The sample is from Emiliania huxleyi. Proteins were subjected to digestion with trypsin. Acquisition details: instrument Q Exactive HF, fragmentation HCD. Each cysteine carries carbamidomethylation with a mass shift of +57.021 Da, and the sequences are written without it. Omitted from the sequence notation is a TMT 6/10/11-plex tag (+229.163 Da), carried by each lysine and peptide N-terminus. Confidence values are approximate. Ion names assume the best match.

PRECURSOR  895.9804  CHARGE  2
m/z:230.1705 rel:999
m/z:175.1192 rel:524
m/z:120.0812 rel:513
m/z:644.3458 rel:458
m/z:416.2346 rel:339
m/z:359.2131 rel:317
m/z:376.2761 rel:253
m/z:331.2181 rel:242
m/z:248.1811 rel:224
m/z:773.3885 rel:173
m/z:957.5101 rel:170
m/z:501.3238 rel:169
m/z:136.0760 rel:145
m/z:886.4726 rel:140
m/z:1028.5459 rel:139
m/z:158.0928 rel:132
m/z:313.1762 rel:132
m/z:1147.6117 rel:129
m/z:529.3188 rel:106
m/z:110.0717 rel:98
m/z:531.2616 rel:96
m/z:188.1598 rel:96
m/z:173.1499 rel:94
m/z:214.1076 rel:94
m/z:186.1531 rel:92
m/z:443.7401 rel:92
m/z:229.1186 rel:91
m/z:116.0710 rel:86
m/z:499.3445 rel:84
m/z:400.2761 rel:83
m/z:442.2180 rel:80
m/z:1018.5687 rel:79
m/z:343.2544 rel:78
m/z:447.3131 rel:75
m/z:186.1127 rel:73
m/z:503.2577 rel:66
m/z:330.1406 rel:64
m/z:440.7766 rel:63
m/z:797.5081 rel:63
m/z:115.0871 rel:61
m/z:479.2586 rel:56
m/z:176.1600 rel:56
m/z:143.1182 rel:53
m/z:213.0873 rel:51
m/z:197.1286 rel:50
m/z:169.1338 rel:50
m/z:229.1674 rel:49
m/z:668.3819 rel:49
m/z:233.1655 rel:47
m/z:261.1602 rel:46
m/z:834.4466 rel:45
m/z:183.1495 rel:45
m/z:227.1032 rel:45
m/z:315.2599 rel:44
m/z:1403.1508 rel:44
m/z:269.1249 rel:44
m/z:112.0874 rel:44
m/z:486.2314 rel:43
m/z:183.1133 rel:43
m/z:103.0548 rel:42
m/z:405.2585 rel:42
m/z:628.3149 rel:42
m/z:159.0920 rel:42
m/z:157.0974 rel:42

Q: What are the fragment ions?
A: y1 +R (175.12), y5 (503.26), y8 +AFL (834.45), y10 +LA (1018.57), y11 +E (1147.61), b1 +E (359.21), b2 +G (416.23), b3 +I (529.32), b4 +D (644.35), b5 +E (773.39), b6 +L (886.47), b7 +A (957.51), b8 +A (1028.55), y1-NH3 (158.09), y3-NH3 (330.14), y5-NH3 (486.23), a1 (331.22), a3 (501.32), internal GV (157.10), internal ID (229.12), internal FL-CO (233.17), internal FL (261.16), imm. R-NH3 (112.09), imm. F (120.08), tag ion (230.17)

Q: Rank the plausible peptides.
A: EGIDELAAFLGVGDR (confidence 99%)

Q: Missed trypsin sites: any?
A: It has none.

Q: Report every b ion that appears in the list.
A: b1, b2, b3, b4, b5, b6, b7 and b8.

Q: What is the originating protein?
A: phosphoserine phosphatase (EHUX00137_LOCUS48581, A0A7S3XAJ6), residues 49 to 63 (not unique: other genes encoding it, 1).

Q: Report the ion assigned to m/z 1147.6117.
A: At m/z 1147.6117 the ion is y11, which denotes the last 11 residues (ELAAFLGVGDR), charge 1+.